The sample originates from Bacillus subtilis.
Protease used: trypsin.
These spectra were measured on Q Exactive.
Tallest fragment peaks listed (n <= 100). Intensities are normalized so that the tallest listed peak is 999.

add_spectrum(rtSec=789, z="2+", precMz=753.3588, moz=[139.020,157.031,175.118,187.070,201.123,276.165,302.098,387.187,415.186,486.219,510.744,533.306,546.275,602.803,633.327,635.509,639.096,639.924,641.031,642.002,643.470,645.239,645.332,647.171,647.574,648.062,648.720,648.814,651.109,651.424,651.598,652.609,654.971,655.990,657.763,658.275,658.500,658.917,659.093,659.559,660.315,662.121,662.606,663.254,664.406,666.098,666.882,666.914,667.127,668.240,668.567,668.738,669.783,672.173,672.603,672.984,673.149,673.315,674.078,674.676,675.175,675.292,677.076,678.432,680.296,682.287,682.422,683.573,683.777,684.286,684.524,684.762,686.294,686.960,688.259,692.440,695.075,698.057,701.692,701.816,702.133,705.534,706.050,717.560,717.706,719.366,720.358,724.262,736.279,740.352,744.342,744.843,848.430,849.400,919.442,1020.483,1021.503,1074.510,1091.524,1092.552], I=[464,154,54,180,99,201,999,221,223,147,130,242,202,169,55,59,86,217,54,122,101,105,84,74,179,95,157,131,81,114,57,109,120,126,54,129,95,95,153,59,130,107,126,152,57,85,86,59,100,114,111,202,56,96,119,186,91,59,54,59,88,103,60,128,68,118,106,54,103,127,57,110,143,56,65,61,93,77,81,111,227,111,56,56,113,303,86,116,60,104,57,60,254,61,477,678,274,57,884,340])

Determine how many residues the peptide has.
Number of residues: 14.

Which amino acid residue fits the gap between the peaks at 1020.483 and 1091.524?
The gap amounts to 71.041; the matching residue is alanine (A) at residue mass 71.037.

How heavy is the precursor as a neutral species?
The calculation (m/z − 1.00728) × 2 returns 1504.703 Da.

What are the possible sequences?
DADIATAEADKETR, probability 99%

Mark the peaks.
175.12 (y1), 187.07 (b2), 276.17 (y2), 302.10 (b3), 387.19 (a4), 415.19 (b4), 486.22 (b5), 510.74 (y9++), 533.31 (y4), 546.28 (y10++), 602.80 (y11++), 660.32 (y12++), 719.37 (y6), 744.34 (p-H2O++), 744.84 (p-NH3++), 919.44 (y8), 1020.48 (y9), 1074.51 (y10-NH3), 1091.52 (y10)

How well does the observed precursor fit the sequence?
The deviation from the calculated m/z of 753.3575 is +1.7 ppm.